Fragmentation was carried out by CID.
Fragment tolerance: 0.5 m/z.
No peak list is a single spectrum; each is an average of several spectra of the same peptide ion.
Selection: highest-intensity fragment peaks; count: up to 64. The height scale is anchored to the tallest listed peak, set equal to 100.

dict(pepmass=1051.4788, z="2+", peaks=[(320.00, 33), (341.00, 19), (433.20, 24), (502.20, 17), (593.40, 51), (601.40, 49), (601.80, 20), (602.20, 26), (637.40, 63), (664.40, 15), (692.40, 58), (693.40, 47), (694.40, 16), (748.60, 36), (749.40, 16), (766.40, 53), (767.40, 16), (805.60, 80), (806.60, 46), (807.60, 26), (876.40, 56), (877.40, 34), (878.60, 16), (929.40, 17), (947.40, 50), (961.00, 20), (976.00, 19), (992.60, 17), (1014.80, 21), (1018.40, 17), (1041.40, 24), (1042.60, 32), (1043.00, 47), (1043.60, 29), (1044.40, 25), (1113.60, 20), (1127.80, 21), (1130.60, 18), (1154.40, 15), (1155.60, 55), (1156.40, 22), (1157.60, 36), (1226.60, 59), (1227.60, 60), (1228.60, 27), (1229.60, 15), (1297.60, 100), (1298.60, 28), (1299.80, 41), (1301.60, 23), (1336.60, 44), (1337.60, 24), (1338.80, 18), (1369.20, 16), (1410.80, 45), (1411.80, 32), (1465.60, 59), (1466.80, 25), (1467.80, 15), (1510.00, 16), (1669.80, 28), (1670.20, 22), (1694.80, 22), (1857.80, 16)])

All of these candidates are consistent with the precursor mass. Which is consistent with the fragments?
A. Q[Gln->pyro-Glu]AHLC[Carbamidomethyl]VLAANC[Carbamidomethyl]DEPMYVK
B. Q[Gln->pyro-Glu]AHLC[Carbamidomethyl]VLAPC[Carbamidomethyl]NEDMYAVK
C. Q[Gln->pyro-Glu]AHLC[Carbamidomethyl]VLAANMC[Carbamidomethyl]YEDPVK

Final answer: A, Q[Gln->pyro-Glu]AHLC[Carbamidomethyl]VLAANC[Carbamidomethyl]DEPMYVK.

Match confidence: firm
Assignments: 320.00: b3, 433.20: b4, 593.40: b5, 637.40: y5, 664.40: a6, 692.40: b6, 766.40: y6, 767.40: y6 iso1, 805.60: b7, 806.60: b7 iso1, 876.40: b8, 877.40: b8 iso1, 947.40: b9, 1041.40: y8, 1042.60: parent-H2O++, 1155.60: y9, 1156.40: y9 iso1, 1226.60: y10, 1297.60: y11, 1298.60: y11 iso1, 1336.60: b12, 1337.60: b12 iso1, 1410.80: y12, 1411.80: y12 iso1, 1465.60: b13, 1510.00: y13, 1669.80: y14